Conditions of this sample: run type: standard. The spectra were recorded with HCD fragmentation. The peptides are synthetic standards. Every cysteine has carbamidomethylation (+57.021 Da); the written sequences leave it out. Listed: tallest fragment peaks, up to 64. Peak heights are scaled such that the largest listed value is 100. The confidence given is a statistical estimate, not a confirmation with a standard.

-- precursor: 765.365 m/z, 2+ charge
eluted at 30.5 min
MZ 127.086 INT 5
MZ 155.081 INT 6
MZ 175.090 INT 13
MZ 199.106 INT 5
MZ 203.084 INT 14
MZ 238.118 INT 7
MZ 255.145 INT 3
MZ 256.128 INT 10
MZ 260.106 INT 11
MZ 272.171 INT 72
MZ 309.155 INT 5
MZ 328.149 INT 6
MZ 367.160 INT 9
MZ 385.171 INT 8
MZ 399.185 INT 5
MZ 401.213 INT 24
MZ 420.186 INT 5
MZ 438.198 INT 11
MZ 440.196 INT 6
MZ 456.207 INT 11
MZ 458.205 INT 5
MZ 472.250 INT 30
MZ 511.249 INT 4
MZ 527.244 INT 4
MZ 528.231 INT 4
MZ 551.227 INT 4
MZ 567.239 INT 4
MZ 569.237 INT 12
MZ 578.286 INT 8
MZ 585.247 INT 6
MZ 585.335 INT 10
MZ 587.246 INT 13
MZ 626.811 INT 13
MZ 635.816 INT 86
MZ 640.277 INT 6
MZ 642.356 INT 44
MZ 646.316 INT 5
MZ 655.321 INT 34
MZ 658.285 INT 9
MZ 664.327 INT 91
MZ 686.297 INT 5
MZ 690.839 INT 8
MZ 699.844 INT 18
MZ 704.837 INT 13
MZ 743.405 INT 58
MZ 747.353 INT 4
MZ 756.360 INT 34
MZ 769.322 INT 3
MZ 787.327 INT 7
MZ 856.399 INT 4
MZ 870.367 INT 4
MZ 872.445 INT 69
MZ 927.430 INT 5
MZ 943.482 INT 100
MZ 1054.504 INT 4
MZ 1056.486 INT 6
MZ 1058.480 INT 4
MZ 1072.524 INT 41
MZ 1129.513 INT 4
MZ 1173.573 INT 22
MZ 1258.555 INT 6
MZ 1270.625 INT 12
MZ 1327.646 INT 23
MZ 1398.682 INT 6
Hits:
1. MAGPTEAETGLAEPR (0.99)
Mods: none; Molecular formula: C63H104N18O24S; Intensity explained: 90%; Bonds covered: 13 of 14; Observed mass: 1528.715 Da; Order not shown by the fragments: P14-R15
Peaks accounted for: 272.171 y2; 401.213 y3; 472.250 y4; 585.335 y5; 642.356 y6; 743.405 y7; 872.445 y8; 943.482 y9; 1072.524 y10; 1173.573 y11; 1270.625 y12; 635.816 y12++; 1327.646 y13; 664.327 y13++; 1398.682 y14; 699.844 y14++; 203.084 b2; 260.106 b3; 458.205 b5; 587.246 b6; 658.285 b7; 787.327 b8; 1058.480 b11; 1129.513 b12; 1258.555 b13; 255.145 y2-NH3; 1054.504 y10-H2O; 578.286 y11-H2O++; 626.811 y12-H2O++; 655.321 y13-H2O++; 690.839 y14-H2O++; 440.196 b5-H2O; 569.237 b6-H2O; 640.277 b7-H2O; 769.322 b8-H2O; 870.367 b9-H2O; 175.090 a2; 756.360 prec-H2O++; 127.086 internal GP-CO; 155.081 internal GP; 199.106 internal PT; 238.118 internal GPT-H2O; 256.128 internal GPT; 328.149 internal PTE; 385.171 internal GPTE; 399.185 internal PTEA; 528.231 internal PTEAE